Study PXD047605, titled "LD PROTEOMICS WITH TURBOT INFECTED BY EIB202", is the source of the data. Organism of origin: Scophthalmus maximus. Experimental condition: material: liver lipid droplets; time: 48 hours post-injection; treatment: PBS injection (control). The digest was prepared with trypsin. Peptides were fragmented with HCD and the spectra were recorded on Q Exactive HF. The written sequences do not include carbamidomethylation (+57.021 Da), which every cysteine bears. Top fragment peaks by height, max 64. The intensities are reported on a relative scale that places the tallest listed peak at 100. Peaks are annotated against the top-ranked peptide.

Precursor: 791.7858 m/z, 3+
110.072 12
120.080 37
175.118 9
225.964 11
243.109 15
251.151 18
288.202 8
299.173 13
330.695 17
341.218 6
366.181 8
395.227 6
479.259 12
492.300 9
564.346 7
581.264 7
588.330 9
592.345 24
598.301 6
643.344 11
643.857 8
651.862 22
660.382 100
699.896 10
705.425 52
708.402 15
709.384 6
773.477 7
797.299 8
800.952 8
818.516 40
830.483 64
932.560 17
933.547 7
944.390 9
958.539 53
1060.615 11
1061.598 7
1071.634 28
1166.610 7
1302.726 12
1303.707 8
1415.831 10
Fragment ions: H immonium at 110.07; F immonium at 120.08; y1 at 175.12; int. NQ at 243.11; b2 at 251.15; y2 at 288.20; int. LQG at 299.17; y6²⁺ at 330.70; int. LLN at 341.22; b3 at 366.18; b4 at 479.26; y4 at 492.30; a5 at 564.35; b5 at 592.35; y6-NH3 at 643.34; b11²⁺ at 651.86; y6 at 660.38; b12-NH3²⁺ at 699.90; b6 at 705.43; b12²⁺ at 708.40; y7 at 773.48; b14²⁺ at 800.95; b7 at 818.52; y8 at 830.48; b8 at 932.56; y9 at 958.54; b9 at 1060.62; y10 at 1071.63; b11 at 1302.73
Putative IDs:
  HLDLLLLNQNQLQGLPAGFLR - 0.99
Mods: none
Formula: C108H177N31O29
Theoretical neutral mass: 2372.3328 Da
Mass error: +1.1 ppm
Backbone bonds with an ion: 16 of 20
Observed mass: 2372.336 Da
Order not shown by the fragments: H1-L2, N10-Q11, P16-A17, G18-F19